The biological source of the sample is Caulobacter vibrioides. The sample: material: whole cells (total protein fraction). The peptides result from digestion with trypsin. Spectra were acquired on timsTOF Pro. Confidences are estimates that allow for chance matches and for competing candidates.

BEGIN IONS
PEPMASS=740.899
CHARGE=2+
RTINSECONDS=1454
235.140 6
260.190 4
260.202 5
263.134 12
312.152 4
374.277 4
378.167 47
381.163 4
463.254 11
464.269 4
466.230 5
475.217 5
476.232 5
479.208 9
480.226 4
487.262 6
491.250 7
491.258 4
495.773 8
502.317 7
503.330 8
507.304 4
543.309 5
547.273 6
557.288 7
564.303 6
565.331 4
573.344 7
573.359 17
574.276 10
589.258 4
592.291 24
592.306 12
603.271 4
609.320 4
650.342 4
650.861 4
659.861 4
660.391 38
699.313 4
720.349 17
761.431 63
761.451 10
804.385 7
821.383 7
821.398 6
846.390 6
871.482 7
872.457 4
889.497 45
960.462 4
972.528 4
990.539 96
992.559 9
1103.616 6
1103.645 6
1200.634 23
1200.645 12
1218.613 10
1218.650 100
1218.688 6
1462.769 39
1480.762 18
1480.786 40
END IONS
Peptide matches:
* YVDLTQTSAELLK (confidence 0.99)
PTMs: none; Formula: C66H109N15O23; Theoretical neutral mass: 1479.7821 Da; Explained intensity: 70%; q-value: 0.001; Neutral mass: 1479.783 Da
Labelled peaks:
1218.65	y11
990.54	y9
761.43	y7
378.17	b3
889.50	y8
1480.79	precursor
660.39	y6
592.29	b5
720.35	b6
573.36	y5
1200.65	y11-H2O
263.13	b2
463.25	a4
574.28	b5-H2O
495.77	y9++
871.48	y8-H2O
804.39	b7-NH3
491.25	b4
502.32	y4
487.26	y9-NH3++
1103.62	y10
235.14	a2
821.40	b7
564.30	a5
543.31	y10-H2O++
260.20	y2
650.86	y12-NH3++
972.53	y9-H2O
872.46	y8-NH3